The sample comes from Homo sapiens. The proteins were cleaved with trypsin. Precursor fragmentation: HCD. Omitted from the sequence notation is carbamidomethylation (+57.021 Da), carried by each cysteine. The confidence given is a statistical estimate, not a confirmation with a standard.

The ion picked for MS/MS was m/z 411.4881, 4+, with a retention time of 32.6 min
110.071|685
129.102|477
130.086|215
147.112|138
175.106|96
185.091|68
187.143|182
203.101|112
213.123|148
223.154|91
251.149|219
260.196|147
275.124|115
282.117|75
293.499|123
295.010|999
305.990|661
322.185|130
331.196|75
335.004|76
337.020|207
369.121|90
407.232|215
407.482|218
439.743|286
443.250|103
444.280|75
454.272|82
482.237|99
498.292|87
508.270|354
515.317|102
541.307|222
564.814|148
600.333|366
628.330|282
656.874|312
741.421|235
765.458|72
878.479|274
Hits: {"KTTLALHHLSSGHLK": "99%"}
Protein: ER membrane protein complex subunit 1 (EMC1, Q8N766)
Location: 148-162
Precursor neutral mass: 1641.923 Da
Residues whose order the peaks leave open: K1-T3, L9-S10, G12-H13
Matched peaks: 110.071 = immonium H | 129.102 = y(1)-H2O | 130.086 = y(1)-NH3 | 147.112 = y(1) | 175.106 = int TT-CO | 185.091 = int TT-H2O | 203.101 = int TT | 213.123 = b(2)-NH3 | 223.154 = int LH-CO | 251.149 = int LH | 260.196 = y(2) | 275.124 = int HH | 282.117 = int SGH | 293.499 = y(8)+++ | 322.185 = int ALH | 331.196 = b(3) | 407.232 = precursor-NH3++++ | 407.482 = precursor-NH3++++ iso1 | 439.743 = y(8)++ | 443.250 = b(8)-NH3++ | 444.280 = b(4) | 454.272 = y(4) | 498.292 = b(5)-NH3 | 508.270 = y(9)++ | 515.317 = b(5) | 541.307 = y(5) | 564.814 = y(10)++ | 600.333 = y(11)++ | 656.874 = y(12)++ | 741.421 = y(7) | 765.458 = b(7) | 878.479 = y(8)